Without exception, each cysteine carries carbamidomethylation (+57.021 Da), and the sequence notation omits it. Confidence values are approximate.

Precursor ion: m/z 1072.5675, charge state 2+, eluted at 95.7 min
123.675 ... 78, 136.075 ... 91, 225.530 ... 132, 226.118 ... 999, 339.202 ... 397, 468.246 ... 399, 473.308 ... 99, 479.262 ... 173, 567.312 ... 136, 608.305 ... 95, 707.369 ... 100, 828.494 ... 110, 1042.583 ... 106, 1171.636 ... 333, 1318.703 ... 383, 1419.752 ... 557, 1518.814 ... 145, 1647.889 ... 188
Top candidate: GTPQIEVTFEVDANGILNVK 90%
Elemental formula: C95H154N24O32 | Monoisotopic mass: 2143.1161 Da | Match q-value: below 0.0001 | Observed mass: 2143.120 Da | Order taken from the database: G1-E6, V11-D12, A13-I16, L17-K20
Peak labels:
mz,ion
473.308,y4
828.494,y8
1042.583,y10
1171.636,y11
1318.703,y12
1419.752,y13
1518.814,y14
479.262,b5-H2O
608.305,b6-H2O
707.369,b7-H2O
226.118,PQ internal
339.202,PQI internal
468.246,PQIE internal
567.312,PQIEV internal

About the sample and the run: The sample material stems from Solanum lycopersicum. Conditions of this sample: strain: Micro-Tom; material: stamens from 10 mm floral buds. Protease used: trypsin. The mass spectrometer was Q Exactive.